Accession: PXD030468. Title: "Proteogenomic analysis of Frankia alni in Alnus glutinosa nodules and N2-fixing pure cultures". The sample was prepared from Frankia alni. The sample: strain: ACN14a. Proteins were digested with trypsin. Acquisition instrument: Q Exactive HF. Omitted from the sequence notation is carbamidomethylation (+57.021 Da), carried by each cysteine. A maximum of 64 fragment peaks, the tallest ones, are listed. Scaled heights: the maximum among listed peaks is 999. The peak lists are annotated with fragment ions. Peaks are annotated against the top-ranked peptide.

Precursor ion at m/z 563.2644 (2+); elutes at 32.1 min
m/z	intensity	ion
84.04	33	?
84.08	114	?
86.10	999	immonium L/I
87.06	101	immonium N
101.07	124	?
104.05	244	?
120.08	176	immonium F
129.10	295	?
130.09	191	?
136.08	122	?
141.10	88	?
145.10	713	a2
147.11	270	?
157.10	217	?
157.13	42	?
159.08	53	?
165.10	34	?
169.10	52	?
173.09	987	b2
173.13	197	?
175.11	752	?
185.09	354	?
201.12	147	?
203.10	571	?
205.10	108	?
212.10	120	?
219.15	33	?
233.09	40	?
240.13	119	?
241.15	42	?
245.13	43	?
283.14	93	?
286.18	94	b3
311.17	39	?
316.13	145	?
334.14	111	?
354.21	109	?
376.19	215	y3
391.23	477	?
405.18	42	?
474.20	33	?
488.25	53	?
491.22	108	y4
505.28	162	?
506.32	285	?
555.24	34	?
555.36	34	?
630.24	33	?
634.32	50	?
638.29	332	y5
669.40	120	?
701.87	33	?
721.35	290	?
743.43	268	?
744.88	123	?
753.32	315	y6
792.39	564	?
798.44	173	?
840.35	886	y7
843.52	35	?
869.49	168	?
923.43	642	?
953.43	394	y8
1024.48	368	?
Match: TALSDFDSNR
Estimated confidence: 99%
Monoisotopic mass: 1124.5098 Da | Mass error: +3.9 ppm | Explained intensity: 37% | Cleavages seen: 6 of 9 | Source protein: DNA gyrase subunit A (gyrA, Q0RUP1) | Residues: 632-641 | Residues whose order the peaks leave open: T1-A2, S8-R10